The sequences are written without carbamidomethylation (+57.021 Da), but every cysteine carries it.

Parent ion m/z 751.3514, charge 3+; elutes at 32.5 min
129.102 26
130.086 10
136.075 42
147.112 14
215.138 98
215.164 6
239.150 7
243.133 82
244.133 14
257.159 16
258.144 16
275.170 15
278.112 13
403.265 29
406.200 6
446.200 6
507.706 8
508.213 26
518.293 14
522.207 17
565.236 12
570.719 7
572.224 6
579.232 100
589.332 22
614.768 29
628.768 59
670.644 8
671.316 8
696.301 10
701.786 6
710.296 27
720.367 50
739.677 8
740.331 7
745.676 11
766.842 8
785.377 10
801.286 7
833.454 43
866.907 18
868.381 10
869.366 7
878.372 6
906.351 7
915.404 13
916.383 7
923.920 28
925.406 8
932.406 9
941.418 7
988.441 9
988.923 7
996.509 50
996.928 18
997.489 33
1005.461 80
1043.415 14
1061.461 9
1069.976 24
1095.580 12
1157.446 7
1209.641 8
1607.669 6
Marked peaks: no ion series assigned
Assignment: unidentified

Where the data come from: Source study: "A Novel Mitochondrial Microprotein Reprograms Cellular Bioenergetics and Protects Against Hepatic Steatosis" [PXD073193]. The sample was sourced from Homo sapiens. Recorded for this sample: extract: immunoprecipitate, in-gel tryptic digest. enzyme=trypsin. Peptides were fragmented with HCD and the spectra were recorded on Orbitrap Exploris 480.